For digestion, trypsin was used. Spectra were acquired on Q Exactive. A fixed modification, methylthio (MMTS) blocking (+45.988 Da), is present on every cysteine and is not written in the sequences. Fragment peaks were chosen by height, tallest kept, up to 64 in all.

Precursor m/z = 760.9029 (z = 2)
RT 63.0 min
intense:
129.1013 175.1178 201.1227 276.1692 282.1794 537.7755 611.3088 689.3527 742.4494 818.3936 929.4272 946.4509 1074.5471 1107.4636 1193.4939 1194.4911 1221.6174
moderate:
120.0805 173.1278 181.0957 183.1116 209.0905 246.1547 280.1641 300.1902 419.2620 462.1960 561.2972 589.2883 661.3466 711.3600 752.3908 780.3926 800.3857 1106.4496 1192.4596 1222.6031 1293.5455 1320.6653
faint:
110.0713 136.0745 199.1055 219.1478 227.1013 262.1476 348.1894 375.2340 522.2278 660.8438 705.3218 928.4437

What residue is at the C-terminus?
The residue is arginine (R).

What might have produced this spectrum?
1. VTVFKQEQGEISR (90%)

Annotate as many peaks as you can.
946.4509 = y8, 818.3936 = y7, 1074.5471 = y9, 282.1794 = b3-18, 276.1692 = internal FK, 1221.6174 = y10, 201.1227 = b2, 689.3527 = y6, 537.7755 = y9(2+), 929.4272 = y8-17, 611.3088 = y10(2+), 175.1178 = y1, 561.2972 = y5, 173.1278 = a2, 183.1116 = b2-18, 1320.6653 = y11, 300.1902 = b3, 120.0805 = imm. F, 661.3466 = y11(2+) iso1, 711.3600 = y12(2+), 752.3908 = parent-17(2+), 800.3857 = y7-18, 375.2340 = y3, 660.8438 = y11(2+), 262.1476 = y2, 928.4437 = y8-18, 348.1894 = internal TVF